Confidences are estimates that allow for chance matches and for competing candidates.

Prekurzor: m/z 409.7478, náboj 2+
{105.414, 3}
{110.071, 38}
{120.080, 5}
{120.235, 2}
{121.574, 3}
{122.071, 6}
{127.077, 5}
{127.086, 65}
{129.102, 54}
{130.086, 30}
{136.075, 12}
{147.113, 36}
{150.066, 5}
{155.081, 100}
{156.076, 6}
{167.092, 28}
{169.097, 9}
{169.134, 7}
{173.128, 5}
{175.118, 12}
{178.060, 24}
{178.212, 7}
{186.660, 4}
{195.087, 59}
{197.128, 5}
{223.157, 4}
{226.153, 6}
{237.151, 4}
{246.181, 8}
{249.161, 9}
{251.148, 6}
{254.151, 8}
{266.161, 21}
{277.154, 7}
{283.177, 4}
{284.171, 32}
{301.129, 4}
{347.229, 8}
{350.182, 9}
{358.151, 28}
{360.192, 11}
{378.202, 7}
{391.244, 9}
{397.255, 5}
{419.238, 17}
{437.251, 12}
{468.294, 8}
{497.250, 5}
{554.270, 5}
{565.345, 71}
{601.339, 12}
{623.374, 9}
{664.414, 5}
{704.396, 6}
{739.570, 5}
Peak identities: {"immonium H": 110.071, "a2": 127.086, "y1-H2O": 129.102, "y1-NH3": 130.086, "y1": 147.113, "b2": 155.081, "internal PA": 169.097, "internal PV-CO": 169.134, "internal PV": 197.128, "internal IH-CO": 223.157, "a3": 226.153, "internal IH": 251.148, "b3": 254.151, "y2-H2O": 266.161, "y5++": 283.177, "y2": 284.171, "y3": 397.255, "internal PAIH": 419.238, "y4": 468.294, "y5": 565.345, "y6": 664.414}
Candidate sequences:
1. GPVPAIHK - 99%
Modifications: none; Formula: C38H63N11O9; Mass error: +0.0 ppm; Explained intensity: 61%; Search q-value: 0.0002

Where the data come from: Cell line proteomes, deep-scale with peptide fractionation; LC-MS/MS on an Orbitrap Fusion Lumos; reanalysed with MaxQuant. Proteins were subjected to digestion with trypsin. Tandem mass spectra were obtained on Orbitrap Fusion Lumos.